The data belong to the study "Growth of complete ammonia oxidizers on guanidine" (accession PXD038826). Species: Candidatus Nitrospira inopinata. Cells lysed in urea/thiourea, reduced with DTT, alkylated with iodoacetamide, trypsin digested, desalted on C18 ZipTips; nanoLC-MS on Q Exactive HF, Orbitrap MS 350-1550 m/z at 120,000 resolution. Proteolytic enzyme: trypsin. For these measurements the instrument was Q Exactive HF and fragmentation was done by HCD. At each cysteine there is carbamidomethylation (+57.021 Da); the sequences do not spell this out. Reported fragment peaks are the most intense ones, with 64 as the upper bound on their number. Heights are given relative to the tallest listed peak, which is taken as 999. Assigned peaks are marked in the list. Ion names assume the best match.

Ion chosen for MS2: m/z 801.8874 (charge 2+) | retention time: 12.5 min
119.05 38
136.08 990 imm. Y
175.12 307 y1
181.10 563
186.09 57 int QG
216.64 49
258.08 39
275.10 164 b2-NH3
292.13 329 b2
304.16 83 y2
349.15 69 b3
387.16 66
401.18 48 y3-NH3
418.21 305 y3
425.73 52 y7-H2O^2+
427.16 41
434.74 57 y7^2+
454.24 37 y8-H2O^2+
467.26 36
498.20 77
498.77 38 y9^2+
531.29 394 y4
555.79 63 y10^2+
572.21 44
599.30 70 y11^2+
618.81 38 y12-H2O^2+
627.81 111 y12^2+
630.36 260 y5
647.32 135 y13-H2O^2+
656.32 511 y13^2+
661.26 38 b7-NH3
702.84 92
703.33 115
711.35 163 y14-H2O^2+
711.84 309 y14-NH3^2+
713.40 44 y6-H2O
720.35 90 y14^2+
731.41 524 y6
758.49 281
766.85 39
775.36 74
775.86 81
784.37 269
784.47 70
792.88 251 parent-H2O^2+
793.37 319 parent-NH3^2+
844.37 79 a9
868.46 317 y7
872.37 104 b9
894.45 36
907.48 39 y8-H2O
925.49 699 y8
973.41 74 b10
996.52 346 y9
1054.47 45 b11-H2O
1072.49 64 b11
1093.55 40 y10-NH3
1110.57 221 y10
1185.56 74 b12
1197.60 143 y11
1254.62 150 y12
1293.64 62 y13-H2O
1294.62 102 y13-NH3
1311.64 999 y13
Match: YQGGSNAGHTVINER, 99%
PTMs: none | Mass error: +3.5 ppm | Bonds covered: 14 of 14 | Source protein: Adenylosuccinate synthetase (purA, A0A0S4KRV6) | Residues: 33-47 | Protein's organism: Candidatus Nitrospira | Neutral mass: 1601.760 Da | Order taken from the database: none